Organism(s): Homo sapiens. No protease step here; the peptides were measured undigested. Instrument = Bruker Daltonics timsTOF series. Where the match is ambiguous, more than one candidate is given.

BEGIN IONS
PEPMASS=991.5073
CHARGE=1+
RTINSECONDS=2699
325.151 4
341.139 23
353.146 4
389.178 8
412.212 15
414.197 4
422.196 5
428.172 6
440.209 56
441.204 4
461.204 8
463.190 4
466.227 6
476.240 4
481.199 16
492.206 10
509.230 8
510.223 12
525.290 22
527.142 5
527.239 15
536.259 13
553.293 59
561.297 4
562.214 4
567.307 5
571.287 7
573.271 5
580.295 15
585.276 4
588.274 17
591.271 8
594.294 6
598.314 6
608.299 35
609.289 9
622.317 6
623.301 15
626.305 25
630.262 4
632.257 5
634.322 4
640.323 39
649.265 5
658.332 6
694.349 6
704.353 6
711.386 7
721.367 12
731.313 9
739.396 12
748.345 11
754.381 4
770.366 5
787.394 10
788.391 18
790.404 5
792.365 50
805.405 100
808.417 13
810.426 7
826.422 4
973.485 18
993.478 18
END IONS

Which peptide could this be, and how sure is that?
SVPENVLSF
Confidence in the match: 0.98

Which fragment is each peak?
341.139 int. PEN; 440.209 int. VPEN; 509.230 b5-H2O; 510.223 b5-NH3; 527.239 b5; 553.293 int. PENVL; 561.297 y5-H2O; 598.314 a6; 608.299 b6-H2O; 609.289 b6-NH3; 626.305 b6; 640.323 int. PENVLS; 711.386 a7; 721.367 b7-H2O; 739.396 b7; 787.394 y7-H2O; 788.391 y7-NH3; 805.405 y7; 808.417 b8-H2O; 826.422 b8; 973.485 prec-H2O

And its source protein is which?
Serine--tRNA ligase, cytoplasmic (SARS1, P49591), residues 79 to 87.

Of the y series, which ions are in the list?
y7.

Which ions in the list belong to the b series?
b5, b6, b7 and b8.